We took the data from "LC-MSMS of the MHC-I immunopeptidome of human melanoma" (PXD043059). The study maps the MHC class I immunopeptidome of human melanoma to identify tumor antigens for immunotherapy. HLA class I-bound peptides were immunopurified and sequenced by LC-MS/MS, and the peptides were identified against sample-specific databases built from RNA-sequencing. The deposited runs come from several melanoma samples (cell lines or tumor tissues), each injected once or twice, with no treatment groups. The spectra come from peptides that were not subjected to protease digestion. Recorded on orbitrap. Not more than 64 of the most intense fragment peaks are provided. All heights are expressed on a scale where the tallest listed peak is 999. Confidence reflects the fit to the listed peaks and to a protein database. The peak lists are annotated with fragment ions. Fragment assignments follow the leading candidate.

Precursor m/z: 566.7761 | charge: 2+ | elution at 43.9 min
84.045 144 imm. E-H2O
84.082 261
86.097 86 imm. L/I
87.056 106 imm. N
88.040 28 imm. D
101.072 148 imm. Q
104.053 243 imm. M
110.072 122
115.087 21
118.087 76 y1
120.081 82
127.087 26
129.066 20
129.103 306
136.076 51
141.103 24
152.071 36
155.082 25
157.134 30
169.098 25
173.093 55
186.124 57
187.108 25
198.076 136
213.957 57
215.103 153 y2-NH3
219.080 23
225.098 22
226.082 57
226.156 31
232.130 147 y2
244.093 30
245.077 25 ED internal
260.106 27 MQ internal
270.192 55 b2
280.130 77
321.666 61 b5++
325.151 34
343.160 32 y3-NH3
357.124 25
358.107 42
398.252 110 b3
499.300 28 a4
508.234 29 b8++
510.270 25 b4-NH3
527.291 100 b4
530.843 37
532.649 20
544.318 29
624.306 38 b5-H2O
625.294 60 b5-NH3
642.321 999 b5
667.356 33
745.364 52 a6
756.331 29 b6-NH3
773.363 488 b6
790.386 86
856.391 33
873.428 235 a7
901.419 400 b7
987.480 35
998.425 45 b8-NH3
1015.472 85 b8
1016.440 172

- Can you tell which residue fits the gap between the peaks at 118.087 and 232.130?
  The two peaks differ by 114.043; this matches asparagine (N), residue mass 114.043.

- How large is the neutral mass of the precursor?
  Take the m/z, subtract 1.00728, multiply what remains by 2, and you get 1131.538 Da.

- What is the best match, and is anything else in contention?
  RLQEDMQNV (very high, 99%)

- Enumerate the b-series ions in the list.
  b2, b3, b4, b5, b6, b7 and b8.

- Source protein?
  Acyl-CoA-binding domain-containing protein 5 (ACBD5, Q5T8D3), residues 455 to 463.

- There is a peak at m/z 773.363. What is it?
  The peak at m/z 773.363 belongs to b6, i.e. the first 6 residues (RLQEDM), charge 1+.

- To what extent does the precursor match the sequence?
  Calculated m/z: 566.7744; error: +3.0 ppm.